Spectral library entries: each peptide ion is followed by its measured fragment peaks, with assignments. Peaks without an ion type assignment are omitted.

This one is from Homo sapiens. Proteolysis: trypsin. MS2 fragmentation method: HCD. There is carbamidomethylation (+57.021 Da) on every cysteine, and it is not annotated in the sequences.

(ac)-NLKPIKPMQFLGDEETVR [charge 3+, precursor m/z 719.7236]
<pre>
mz 120.082 intens 5 "immonium F"
mz 171.114 intens 24 "internal LG"
mz 175.120 intens 6 "y(1)"
mz 183.151 intens 10 "internal PI-CO"
mz 211.146 intens 10 "internal PI"
mz 242.152 intens 35 "a(2)"
mz 242.189 intens 7 "internal LK"
mz 252.136 intens 21 "b(2)-H2O"
mz 270.147 intens 9 "b(2)"
mz 339.242 intens 15 "internal LKP"
mz 357.164 intens 6 "internal PMQ"
mz 380.233 intens 11 "b(3)-H2O"
mz 381.214 intens 6 "b(3)-NH3"
mz 620.354 intens 5 "b(10)++"
mz 633.326 intens 15 "y(5)"
mz 711.341 intens 10 "y(12)++"
mz 713.717 intens 23 "precursor-H2O+++"
mz 714.052 intens 36 "precursor-NH3+++"
mz 748.354 intens 5 "y(6)"
mz 775.394 intens 23 "y(13)++"
mz 805.373 intens 66 "y(7)"
mz 880.461 intens 100 "y(15)++"
mz 918.456 intens 32 "y(8)"
mz 944.513 intens 24 "y(16)++"
mz 1065.528 intens 26 "y(9)"
mz 1193.598 intens 10 "y(10)"
mz 1421.683 intens 41 "y(12)"
</pre>
Confidence in the match: secure

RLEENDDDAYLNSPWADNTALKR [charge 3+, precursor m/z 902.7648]
<pre>
mz 136.076 intens 78 "immonium Y"
mz 159.092 intens 8 "immonium W"
mz 175.119 intens 29 "y(1)"
mz 228.134 intens 9 "internal LN"
mz 256.145 intens 12 "internal PW-CO"
mz 284.140 intens 16 "internal PW"
mz 303.215 intens 9 "y(2)"
mz 399.235 intens 7 "b(3)"
mz 416.298 intens 8 "y(3)"
mz 487.335 intens 9 "y(4)"
mz 529.723 intens 8 "b(9)++"
mz 586.314 intens 46 "y(10)++"
mz 702.424 intens 29 "y(6)"
mz 757.350 intens 10 "b(6)"
mz 817.453 intens 33 "y(7)"
mz 872.382 intens 12 "b(7)"
mz 888.487 intens 44 "y(8)"
mz 970.383 intens 8 "b(8)-NH3"
mz 987.401 intens 61 "b(8)"
mz 1058.439 intens 100 "b(9)"
mz 1074.567 intens 36 "y(9)"
mz 1171.623 intens 85 "y(10)"
mz 1193.505 intens 24 "a(10)"
mz 1221.501 intens 73 "b(10)"
mz 1258.653 intens 26 "y(11)"
mz 1306.593 intens 16 "a(11)"
mz 1334.585 intens 25 "b(11)"
mz 1372.698 intens 34 "y(12)"
mz 1448.621 intens 14 "b(12)"
mz 1485.789 intens 7 "y(13)"
mz 1507.662 intens 16 "a(13)"
mz 1517.662 intens 7 "b(13)-H2O"
mz 1535.662 intens 20 "b(13)"
</pre>
Confidence in the match: secure